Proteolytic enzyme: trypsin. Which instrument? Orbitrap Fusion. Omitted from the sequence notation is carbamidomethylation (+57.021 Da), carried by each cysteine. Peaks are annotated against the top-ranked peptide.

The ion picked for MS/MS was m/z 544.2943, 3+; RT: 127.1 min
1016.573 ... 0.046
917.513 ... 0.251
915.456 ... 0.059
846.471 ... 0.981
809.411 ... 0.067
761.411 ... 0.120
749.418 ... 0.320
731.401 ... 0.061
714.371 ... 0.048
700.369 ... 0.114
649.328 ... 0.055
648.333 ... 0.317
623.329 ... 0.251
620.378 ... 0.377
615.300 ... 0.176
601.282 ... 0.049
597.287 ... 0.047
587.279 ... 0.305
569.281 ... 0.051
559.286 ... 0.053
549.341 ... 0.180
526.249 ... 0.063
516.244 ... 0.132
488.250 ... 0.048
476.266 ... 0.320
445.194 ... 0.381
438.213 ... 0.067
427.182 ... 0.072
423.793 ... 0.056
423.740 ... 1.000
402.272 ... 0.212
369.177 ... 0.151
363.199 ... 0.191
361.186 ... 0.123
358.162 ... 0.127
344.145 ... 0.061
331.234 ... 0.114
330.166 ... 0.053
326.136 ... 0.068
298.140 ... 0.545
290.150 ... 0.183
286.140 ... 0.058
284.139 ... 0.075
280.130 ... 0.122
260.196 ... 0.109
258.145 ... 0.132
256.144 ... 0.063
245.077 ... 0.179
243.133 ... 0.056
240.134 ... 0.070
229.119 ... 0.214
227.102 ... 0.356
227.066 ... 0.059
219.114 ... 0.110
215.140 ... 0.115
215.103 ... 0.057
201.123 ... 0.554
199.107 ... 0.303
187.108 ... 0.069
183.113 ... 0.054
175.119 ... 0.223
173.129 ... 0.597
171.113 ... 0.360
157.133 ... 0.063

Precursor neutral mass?
The neutral mass is 1629.861 Da, from (m/z − 1.00728) × 3.

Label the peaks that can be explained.
423.74 (y8++) | 846.47 (y8) | 298.14 (internal APE) | 445.19 (internal SLED) | 620.38 (y6) | 171.11 (b2) | 749.42 (y7) | 587.28 (internal PEAFAA) | 917.51 (y9) | 402.27 (y4) | 290.15 (internal AFA) | 549.34 (y5) | 615.30 (b6) | 369.18 (internal APEA) | 516.24 (internal PEAFA) | 258.15 (b3) | 358.16 (internal LED) | 361.19 (internal AFAA) | 280.13 (internal APE-H2O) | 331.23 (y3) | 260.20 (y2) | 240.13 (b3-H2O) | 326.14 (internal EDV-H2O) | 344.15 (internal EDV) | 731.40 (y7-H2O) | 286.14 (internal DVA) | 330.17 (internal SLE) | 714.37 (b7) | 597.29 (b6-H2O) | 1016.57 (y10)

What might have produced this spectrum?
1. GISLEDVAPEAFAALK (99%)

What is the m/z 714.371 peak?
m/z 714.371 represents b7, namely the first 7 residues (GISLEDV), charge 1+.

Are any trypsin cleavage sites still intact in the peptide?
Zero.

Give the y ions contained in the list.
y2, y3, y4, y5, y6, y7, y8, y9 and y10.